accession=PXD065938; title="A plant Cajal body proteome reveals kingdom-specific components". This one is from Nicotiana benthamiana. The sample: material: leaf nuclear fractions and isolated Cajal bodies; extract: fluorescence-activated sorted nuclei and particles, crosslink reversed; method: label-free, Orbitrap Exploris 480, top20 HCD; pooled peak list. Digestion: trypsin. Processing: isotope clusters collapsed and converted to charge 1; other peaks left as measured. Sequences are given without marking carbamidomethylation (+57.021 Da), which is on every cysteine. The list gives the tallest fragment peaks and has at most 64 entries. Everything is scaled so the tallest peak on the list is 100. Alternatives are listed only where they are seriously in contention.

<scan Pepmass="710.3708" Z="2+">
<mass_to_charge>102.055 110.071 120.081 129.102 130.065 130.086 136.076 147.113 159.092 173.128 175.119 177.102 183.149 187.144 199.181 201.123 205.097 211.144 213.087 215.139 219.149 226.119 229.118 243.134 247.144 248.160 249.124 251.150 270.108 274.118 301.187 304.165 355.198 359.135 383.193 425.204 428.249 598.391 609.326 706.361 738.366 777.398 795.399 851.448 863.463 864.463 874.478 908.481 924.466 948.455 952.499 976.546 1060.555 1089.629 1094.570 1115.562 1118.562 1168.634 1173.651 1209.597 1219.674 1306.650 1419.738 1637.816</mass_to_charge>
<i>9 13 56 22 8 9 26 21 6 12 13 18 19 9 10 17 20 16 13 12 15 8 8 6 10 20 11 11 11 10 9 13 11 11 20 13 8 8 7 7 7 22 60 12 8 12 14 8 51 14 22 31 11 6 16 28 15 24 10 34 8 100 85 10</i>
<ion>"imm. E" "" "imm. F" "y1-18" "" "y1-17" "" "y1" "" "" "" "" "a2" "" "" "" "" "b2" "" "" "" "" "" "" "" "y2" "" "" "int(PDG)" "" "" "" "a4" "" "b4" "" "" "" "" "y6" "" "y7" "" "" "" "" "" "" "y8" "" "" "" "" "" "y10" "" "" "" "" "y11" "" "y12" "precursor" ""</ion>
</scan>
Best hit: IPDGIFAELTDTK - 99%
PTMs: none | Calculated mass: 1418.7293 Da | Mass error: -1.6 ppm | Cleavages seen: 9 of 12 | Residues whose order the peaks leave open: E8-D11